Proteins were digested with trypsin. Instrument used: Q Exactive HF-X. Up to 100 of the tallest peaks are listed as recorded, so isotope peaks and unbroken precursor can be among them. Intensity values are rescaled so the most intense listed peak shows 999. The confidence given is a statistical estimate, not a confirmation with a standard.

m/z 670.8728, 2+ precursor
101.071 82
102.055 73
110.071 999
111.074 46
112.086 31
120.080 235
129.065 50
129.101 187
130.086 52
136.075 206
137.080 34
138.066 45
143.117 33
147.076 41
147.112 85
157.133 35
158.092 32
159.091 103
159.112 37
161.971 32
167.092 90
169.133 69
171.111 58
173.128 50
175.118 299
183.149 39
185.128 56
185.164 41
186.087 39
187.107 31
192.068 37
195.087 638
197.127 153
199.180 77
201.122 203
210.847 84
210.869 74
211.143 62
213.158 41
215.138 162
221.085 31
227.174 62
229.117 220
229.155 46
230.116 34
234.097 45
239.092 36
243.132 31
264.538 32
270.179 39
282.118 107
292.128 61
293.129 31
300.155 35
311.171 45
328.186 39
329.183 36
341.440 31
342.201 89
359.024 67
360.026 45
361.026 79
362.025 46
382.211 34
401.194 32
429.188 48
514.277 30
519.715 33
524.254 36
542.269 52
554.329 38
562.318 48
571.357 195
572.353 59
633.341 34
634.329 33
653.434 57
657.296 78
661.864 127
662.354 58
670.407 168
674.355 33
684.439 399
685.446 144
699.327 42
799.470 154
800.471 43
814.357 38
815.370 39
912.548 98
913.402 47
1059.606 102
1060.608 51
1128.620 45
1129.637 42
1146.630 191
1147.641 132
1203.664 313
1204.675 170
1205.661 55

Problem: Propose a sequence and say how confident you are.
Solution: HGSFLDLPLSVR
ID confidence: 99%

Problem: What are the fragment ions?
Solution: 175.12 y1 | 571.36 y5 | 684.44 y6 | 799.47 y7 | 912.55 y8 | 1059.61 y9 | 1146.63 y10 | 1203.66 y11 | 195.09 b2 | 282.12 b3 | 429.19 b4 | 542.27 b5 | 657.30 b6 | 158.09 y1-NH3 | 554.33 y5-NH3 | 1128.62 y10-H2O | 1129.64 y10-NH3 | 524.25 b5-H2O | 167.09 a2 | 401.19 a4 | 514.28 a5 | 661.86 prec-H2O²⁺ | 662.35 prec-NH3²⁺ | 159.11 SV-CO internal | 173.13 LS-CO internal | 183.15 LP-CO internal | 187.11 SV internal | 201.12 LS internal | 211.14 LP internal | 229.12 LD internal | 292.13 GSF internal | 342.20 LDL internal | 110.07 H immonium | 112.09 R-NH3 immonium | 120.08 F immonium | 111.07 H immonium+i | 685.45 y6+i | 800.47 y7+i | 1060.61 y9+i | 1147.64 y10+i | 1204.68 y11+i

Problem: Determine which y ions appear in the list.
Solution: y1, y5, y6, y7, y8, y9, y10 and y11.

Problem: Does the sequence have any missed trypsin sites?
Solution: There are none.

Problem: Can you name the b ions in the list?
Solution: b2, b3, b4, b5 and b6.

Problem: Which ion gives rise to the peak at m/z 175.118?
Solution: The m/z 175.118 peak is y1, meaning the last residue (R), charge 1+.